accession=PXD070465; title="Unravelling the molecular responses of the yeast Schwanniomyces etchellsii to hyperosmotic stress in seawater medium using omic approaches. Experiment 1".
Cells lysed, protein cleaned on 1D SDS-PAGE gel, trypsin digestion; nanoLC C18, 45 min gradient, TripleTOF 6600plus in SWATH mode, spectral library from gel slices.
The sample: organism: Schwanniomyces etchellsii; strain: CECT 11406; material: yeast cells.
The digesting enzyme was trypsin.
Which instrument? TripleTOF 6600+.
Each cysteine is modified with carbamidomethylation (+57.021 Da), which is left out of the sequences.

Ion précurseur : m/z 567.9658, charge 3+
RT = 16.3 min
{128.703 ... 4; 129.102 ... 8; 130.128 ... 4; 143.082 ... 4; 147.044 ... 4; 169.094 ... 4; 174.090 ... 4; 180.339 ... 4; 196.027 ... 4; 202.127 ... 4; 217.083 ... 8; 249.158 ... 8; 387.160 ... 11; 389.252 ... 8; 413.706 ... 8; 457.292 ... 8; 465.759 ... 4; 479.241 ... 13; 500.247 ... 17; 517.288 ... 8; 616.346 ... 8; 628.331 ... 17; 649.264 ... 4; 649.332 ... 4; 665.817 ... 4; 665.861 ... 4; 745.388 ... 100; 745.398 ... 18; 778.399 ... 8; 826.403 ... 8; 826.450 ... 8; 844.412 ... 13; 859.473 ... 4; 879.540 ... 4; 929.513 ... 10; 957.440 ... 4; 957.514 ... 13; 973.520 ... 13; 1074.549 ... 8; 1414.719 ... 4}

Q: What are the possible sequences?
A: RDDIKTDIPMEQLK
P(correct): 0.99

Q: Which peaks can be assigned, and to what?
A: y4 at 517.288; y6 at 745.388; y8 at 973.520; y9 at 1074.549; b3 at 387.160; b4 at 500.247; b5 at 628.331; b7 at 844.412; b8 at 957.514; b13²⁺ at 778.399; y1-H2O at 129.102; b7-H2O at 826.403; b7-H2O²⁺ at 413.706; int(TD) at 217.083

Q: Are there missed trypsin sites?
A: Total missed: 2 (after R1 and K5).

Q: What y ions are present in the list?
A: y4, y6, y8 and y9.

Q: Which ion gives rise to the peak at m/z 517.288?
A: Peak m/z 517.288 -> y4: the last 4 residues (EQLK), charge 1+.